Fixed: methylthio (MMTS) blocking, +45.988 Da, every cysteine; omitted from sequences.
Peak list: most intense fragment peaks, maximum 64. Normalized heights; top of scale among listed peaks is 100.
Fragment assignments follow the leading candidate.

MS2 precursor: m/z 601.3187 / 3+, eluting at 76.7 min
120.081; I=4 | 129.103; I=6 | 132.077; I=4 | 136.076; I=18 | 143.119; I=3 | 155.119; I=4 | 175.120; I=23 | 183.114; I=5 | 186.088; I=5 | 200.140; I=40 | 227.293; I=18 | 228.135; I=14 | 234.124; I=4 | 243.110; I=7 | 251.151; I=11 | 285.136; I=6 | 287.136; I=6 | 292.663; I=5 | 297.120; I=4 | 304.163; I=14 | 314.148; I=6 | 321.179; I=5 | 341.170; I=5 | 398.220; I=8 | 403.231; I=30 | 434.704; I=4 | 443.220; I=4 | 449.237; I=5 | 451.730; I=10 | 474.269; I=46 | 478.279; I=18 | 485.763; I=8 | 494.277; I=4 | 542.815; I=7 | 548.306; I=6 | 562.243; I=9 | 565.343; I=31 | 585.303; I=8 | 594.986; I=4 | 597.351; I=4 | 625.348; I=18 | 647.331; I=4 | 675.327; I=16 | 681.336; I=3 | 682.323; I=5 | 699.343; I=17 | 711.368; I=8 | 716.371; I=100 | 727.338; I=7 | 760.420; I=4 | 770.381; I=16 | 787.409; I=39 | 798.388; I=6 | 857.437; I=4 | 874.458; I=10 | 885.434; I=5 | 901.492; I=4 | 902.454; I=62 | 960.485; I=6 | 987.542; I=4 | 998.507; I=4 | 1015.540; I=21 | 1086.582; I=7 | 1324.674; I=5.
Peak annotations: y1 +R = 175.120, y2 +E = 304.163, y3 +V = 403.231, y4 +A = 474.269, y6 +NQ = 716.371, y7 +A = 787.409, y11 = 1324.674, b2 +NI = 228.135, b4 +IH = 478.279, b5 +F = 625.348, b7 +YN = 902.454, b7(2+) = 451.730, b8 +L = 1015.540, b9 +A = 1086.582, y2-NH3 = 287.136, y5-NH3 = 585.303, y5-H2O(2+) = 292.663, y6-NH3 = 699.343, y7-NH3 = 770.381, b7-NH3 = 885.434, b7-NH3(2+) = 443.220, b8-NH3 = 998.507, a2 = 200.140, a5 = 597.351, a7 = 874.458, a8 = 987.542, int AN = 186.088, int NQ = 243.110, int IH = 251.151, int HF = 285.136, int ANQ = 314.148, int IHF = 398.220, int HFYN = 562.243, Imm-F = 120.081, Imm-Y = 136.076
Possible peptides:
#1 NIIHFYNLANQAVER 98%
Formula: C81H124N24O23; Monoisotopic mass: 1800.9271 Da; Precursor error: +4.0 ppm; Intensity explained: 76%; Bond coverage: 10 of 14; Order taken from the database: N1-I2, I3-H4, Y6-N7, N10-Q11

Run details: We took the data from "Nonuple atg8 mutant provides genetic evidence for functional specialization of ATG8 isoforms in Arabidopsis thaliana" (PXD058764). Source organism: Arabidopsis thaliana. Recorded for this sample: strain: Col-0; material: seedlings, 7-day-old; extract: streptavidin pull-down of biotinylated proteins, on-bead trypsin digest. Proteins were digested with trypsin. Fragmentation was carried out by HCD, with Orbitrap Exploris 480 as the instrument.